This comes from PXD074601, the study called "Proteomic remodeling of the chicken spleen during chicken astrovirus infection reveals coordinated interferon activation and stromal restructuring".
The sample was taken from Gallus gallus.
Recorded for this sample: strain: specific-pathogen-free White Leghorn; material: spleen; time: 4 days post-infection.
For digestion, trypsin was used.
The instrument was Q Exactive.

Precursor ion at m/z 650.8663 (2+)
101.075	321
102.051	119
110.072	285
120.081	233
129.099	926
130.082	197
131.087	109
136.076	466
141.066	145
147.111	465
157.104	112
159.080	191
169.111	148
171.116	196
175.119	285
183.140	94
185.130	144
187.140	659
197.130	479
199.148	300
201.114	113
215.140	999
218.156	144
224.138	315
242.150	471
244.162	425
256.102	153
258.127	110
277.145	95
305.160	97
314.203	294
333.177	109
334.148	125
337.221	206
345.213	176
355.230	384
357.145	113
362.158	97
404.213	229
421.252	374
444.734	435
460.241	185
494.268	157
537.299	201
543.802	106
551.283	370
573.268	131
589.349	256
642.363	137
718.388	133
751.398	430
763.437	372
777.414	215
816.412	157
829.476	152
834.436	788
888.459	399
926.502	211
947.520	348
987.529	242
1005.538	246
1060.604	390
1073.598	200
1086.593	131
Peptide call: TLVVHGFTLGEK
Reliability: near certain
Precursor error: -0.5 ppm
Backbone bonds with an ion: 6 of 11
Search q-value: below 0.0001
Protein's organism: Gallus gallus
Precursor neutral mass: 1299.718 Da
Residues the ladder does not order: T1-L2, G6-L9, G10-E11
Assigned peaks: b2 = 215.140, b2-H2O = 197.130, y1 = 147.111, y8++ = 444.734, y7 = 751.398, y8 = 888.459, b3 = 314.203, imm H = 110.072, b6-H2O = 589.349, y9 = 987.529, imm F = 120.081, y9++ = 494.268, prec-NH3++ = 642.363, y10 = 1086.593, y3 = 333.177, y10++ = 543.802